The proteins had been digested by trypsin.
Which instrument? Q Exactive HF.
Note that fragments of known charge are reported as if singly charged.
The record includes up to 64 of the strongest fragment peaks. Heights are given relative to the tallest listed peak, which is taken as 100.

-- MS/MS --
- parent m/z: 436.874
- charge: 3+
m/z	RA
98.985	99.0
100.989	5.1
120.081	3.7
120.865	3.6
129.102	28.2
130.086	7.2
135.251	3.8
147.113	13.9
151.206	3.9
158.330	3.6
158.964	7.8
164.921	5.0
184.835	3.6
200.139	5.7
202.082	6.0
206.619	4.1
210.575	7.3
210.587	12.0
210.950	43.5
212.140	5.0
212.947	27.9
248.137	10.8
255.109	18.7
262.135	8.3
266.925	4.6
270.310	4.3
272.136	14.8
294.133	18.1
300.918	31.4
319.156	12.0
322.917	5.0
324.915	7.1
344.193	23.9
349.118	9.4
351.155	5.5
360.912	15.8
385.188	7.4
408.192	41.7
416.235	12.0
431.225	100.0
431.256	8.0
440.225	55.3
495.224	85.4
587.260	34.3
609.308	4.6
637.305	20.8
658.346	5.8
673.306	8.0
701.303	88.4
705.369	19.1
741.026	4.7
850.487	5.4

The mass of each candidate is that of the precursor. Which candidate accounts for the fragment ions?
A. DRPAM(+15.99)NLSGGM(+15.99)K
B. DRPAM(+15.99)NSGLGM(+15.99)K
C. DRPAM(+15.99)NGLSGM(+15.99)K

It is A, DRPAM(+15.99)NLSGGM(+15.99)K.

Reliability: 0.99
Assignments:
129.102	y1-H2O
130.086	y1-NH3
147.113	y1
202.082	SGG internal
255.109	b2-NH3
272.136	b2
294.133	b5++
344.193	y4-CH4SO
349.118	SGGM(+15.99) internal
351.155	b6++
408.192	y4
431.225	y5-CH4SO
440.225	b4
495.224	y5
587.260	b5
637.305	b6-CH4SO
673.306	a6
701.303	b6